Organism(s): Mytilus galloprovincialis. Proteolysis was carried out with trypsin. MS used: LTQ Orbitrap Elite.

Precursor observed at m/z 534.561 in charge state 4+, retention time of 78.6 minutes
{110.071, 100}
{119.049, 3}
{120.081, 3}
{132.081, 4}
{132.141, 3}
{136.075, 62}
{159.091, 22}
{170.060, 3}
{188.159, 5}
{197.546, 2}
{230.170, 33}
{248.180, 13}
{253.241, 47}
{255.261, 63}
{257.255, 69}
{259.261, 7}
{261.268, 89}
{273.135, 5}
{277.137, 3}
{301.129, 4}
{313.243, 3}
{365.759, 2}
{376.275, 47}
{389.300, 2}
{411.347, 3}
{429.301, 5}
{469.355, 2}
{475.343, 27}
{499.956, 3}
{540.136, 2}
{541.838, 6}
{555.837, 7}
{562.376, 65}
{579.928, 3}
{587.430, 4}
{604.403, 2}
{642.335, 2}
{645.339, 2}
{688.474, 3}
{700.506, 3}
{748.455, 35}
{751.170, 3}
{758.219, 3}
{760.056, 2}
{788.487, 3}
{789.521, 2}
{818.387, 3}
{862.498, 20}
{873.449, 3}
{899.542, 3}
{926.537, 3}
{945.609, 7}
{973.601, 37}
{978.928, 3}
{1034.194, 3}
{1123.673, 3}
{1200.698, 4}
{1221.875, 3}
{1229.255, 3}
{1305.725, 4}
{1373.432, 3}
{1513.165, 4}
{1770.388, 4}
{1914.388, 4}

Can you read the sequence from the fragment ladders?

A neutral mass of 2134.215 Da follows from the precursor at m/z 534.561 with charge 4+.

Beginning at water plus a proton (19.018), read the y ions from the C-terminus:
y1 376.275: +357.257 = K(+229.16)
y2 475.343: +99.068 = V
y3 562.376: +87.033 = S
y4 748.455: +186.079 = W
y5 862.498: +114.043 = N
The whole peptide (MH+) lies 1272.72 above the last y ion, matching an unread stretch

Starting from a proton (1.007), the b series reads from the N-terminus:
b1 587.430: +586.423 = K(+229.16) with the terminal +229.16
b2 688.474: +101.044 = T
b3 789.521: +101.047 = T
b5 973.601: +184.080 = a mass that would fit P + S

Joining the ladders at b 973.601 and y 862.498: 300.13 = a mass that would fit H + Y, or N + W

Sequence with mass gaps: [+229.1629]-K[+229.1629]TT(184.080 Da)(300.13 Da)NWSVK[+229.1629].

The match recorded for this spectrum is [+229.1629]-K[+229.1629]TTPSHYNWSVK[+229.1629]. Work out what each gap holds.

PS accounts for the 184.080 gap (calc. 184.085).
HY accounts for the 300.13 gap (calc. 300.122).
The whole peptide comes to 2134.214 Da, against 2134.215 measured.

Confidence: 0.99
Ions assigned:
110.071  immonium H
136.075  immonium Y
159.091  immonium W
230.170  tag ion
273.135  int HY-CO
301.129  int HY
376.275  y1
475.343  y2
555.837  b6^2
562.376  y3
587.430  b1
688.474  b2
748.455  y4
789.521  b3
862.498  y5
945.609  a5
973.601  b5